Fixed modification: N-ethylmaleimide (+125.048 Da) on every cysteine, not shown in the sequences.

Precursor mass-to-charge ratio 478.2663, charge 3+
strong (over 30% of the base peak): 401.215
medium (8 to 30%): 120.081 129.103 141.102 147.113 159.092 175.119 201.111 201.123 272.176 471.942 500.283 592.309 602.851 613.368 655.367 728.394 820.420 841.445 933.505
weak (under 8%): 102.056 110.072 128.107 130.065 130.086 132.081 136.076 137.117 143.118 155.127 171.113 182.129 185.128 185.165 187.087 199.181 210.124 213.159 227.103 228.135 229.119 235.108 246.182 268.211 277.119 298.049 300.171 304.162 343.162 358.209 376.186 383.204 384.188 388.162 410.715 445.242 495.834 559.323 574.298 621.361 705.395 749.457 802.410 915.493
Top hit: KTQSFLDLVPER
P(correct): 0.99
Formula: C64H105N17O20
Monoisotopic mass: 1431.7722 Da
Bond coverage: 9 of 11
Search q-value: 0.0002
From protein: Ethanolamine kinase (eas, P54352)
Precursor neutral mass: 1431.777 Da
Order not fixed by the main ion series: K1-Q3
Fragment ions: 175.12 [y1] | 304.16 [y2] | 401.22 [y3] | 201.11 [y3++] | 500.28 [y4] | 613.37 [y5] | 728.39 [y6] | 358.21 [b3] | 445.24 [b4] | 592.31 [b5] | 705.40 [b6] | 820.42 [b7] | 410.72 [b7++] | 933.51 [b8] | 383.20 [y3-H2O] | 384.19 [y3-NH3] | 574.30 [b5-H2O] | 802.41 [b7-H2O] | 915.49 [b8-H2O] | 185.17 [LV-CO internal] | 201.12 [LD-CO internal] | 213.16 [LV internal] | 227.10 [PE internal] | 229.12 [LD internal] | 235.11 [SF internal] | 376.19 [FLD internal] | 102.06 [imm E] | 120.08 [imm F]

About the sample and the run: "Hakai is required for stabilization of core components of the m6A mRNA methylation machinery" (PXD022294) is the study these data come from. Origin (species): Drosophila melanogaster. Digestion of the proteins employed trypsin. For these measurements the instrument was Q Exactive Plus and fragmentation was done by HCD.